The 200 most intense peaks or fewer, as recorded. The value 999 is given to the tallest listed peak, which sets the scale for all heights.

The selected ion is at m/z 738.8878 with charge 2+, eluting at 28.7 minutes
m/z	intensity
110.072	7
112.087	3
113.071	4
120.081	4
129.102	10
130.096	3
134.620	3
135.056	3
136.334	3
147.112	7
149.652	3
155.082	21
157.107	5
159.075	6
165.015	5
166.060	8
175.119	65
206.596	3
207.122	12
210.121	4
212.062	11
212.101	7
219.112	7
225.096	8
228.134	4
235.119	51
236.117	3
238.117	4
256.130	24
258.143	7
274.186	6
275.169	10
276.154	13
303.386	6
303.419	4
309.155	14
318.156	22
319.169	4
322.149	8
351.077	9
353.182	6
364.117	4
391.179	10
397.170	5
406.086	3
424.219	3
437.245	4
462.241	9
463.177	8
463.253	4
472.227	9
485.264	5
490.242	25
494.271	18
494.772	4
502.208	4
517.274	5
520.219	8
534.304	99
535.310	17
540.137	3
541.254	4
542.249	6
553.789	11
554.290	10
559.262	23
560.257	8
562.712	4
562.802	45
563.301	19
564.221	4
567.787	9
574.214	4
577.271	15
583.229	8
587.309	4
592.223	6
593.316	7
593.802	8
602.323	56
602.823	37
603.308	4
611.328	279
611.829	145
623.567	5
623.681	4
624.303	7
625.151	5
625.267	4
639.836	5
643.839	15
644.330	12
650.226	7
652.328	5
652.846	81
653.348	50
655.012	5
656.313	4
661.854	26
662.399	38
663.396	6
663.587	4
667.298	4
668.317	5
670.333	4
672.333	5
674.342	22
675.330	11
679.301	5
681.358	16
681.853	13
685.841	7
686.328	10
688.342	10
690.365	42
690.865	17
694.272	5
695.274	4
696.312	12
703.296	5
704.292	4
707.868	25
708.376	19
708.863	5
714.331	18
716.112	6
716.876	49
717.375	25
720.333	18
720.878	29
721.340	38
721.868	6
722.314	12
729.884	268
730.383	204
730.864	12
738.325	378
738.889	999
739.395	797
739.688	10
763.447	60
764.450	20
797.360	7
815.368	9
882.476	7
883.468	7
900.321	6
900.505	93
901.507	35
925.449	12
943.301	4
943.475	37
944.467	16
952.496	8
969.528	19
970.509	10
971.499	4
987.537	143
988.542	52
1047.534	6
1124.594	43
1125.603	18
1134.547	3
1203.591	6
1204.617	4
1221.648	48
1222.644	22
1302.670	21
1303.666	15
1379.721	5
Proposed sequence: PGTPHSHTKPYVR
Posterior probability: 0.99
Monoisotopic mass: 1475.7633 Da; Mass error: -1.6 ppm; Explained intensity: 77%; Bonds covered: 11 of 12; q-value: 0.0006; Protein's organism: Homo sapiens; Residues the ladder does not order: P10-Y11
Peak assignments: 175.119 (y1), 274.186 (y2), 534.304 (y4), 662.399 (y5), 763.447 (y6), 900.505 (y7), 987.537 (y8), 494.271 (y8++), 1124.594 (y9), 562.802 (y9++), 1221.648 (y10), 611.328 (y10++), 661.854 (y11++), 1379.721 (y12), 690.365 (y12++), 155.082 (b2), 256.130 (b3), 353.182 (b4), 490.242 (b5), 577.271 (b6), 714.331 (b7), 943.475 (b9), 1203.591 (b11), 1302.670 (b12), 157.107 (y1-H2O), 517.274 (y4-NH3), 969.528 (y8-H2O), 970.509 (y8-NH3), 485.264 (y8-H2O++), 1204.617 (y10-NH3), 602.323 (y10-H2O++), 652.846 (y11-H2O++), 681.358 (y12-H2O++), 238.117 (b3-H2O), 472.227 (b5-H2O), 559.262 (b6-H2O), 228.134 (a3), 729.884 (precursor-H2O++), 738.889 (precursor++), 159.075 (int(GT)), 207.122 (int(PH-CO)), 225.096 (int(HS)), 235.119 (int(PH)), 322.149 (int(PHS)), 560.257 (int(PHSHT)), 110.072 (immonium H), 112.087 (immonium R-NH3), 494.772 (y8++ isotope), 535.310 (y4 isotope), 563.301 (y9++ isotope), 602.823 (y10-H2O++ isotope), 611.829 (y10++ isotope), 653.348 (y11-H2O++ isotope), 663.396 (y5 isotope), 690.865 (y12++ isotope), 730.383 (precursor-H2O++ isotope), 739.395 (precursor++ isotope), 764.450 (y6 isotope), 901.507 (y7 isotope), 988.542 (y8 isotope), 1125.603 (y9 isotope), 1222.644 (y10 isotope), 1303.666 (b12 isotope)

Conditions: The specimen is from Homo sapiens. Digest: trypsin. Instrument: Q Exactive HF (fragmentation by HCD).